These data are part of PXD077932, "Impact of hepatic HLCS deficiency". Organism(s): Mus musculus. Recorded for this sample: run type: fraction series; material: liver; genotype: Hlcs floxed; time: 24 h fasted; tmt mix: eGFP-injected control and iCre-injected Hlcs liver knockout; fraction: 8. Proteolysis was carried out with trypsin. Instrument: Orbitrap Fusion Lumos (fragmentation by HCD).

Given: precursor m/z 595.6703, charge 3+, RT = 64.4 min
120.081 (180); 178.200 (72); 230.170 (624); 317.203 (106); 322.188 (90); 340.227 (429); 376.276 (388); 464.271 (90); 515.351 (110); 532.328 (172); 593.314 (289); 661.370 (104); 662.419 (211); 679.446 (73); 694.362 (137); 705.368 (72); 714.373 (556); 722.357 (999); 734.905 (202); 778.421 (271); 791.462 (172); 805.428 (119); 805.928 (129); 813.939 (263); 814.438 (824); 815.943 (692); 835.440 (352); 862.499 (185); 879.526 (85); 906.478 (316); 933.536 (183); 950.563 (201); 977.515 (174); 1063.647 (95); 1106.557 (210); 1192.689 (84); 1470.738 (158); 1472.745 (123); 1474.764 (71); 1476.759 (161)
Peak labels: 376.276: y1+ +K[TMT6plex] | 679.446: y3+ +FR | 340.227: y3++ | 879.526: y5+ +AE | 950.563: y6+ +A | 1063.647: y7+ +I | 532.328: y7++ | 1192.689: y8+ +E | 661.370: y9++ +E | 734.905: y10++ +F | 317.203: b1+ +[TMT6plex]-S | 464.271: b2+ +F | 593.314: b3+ +E | 722.357: b4+ +E | 835.440: b5+ +I | 906.478: b6+ +A | 977.515: b7+ +A | 1106.557: b8+ +E | 705.368: b10++ +FR | 515.351: y2-NH3+ | 662.419: y3-NH3+ | 791.462: y4-NH3+ | 862.499: y5-NH3+ | 933.536: y6-NH3+ | 694.362: a4+ | 120.081: F immonium | 230.170: whole tag
Best match: [TMT6plex]-SFEEIAAEFRK[TMT6plex]
Probability correct: 0.99
Could also be: nothing close
Modified residues: a TMT 6/10/11-plex tag on the N-terminus and a TMT 6/10/11-plex tag on K11
Molecular formula: C76[13C]8H131N17[15N]2O23
Calculated monoisotopic mass: 1783.9874 Da
Cleavages seen: 9 of 10
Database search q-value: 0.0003
Source protein: Solute carrier family 2, facilitated glucose transporter member 2 (Slc2a2, P14246)
Position in protein: 490-500
Species: Mus musculus
Order not fixed by the main ion series: F9-R10